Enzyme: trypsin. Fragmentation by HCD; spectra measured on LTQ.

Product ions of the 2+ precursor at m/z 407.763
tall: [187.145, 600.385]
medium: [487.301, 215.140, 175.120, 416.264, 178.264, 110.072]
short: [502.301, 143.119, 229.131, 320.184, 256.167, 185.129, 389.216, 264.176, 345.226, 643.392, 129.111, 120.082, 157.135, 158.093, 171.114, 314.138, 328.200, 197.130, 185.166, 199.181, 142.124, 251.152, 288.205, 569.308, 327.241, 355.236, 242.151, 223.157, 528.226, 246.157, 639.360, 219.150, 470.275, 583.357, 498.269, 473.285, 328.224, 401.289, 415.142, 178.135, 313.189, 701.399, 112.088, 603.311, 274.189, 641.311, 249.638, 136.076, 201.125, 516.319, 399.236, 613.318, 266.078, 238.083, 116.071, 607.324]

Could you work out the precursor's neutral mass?
The calculation (m/z − 1.00728) × 2 returns 813.511 Da.

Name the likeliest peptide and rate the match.
TIIAAVAR
Conf.: confident

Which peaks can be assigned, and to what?
y1 175.120, y2 246.157, y3 345.226, y4 416.264, y5 487.301, y6 600.385, b2 215.140, b3 328.224, y1-NH3 158.093, y2-NH3 229.131, y3-NH3 328.200, y4-NH3 399.236, y5-NH3 470.275, y6-NH3 583.357, b2-H2O 197.130, a2 187.145, internal AV-CO 143.119, internal IA-CO 157.135, internal AV 171.114, internal IA 185.129, internal AAV 242.151, internal IAA 256.167, internal AAVA 313.189, internal IAAV 355.236, imm R-NH3 112.088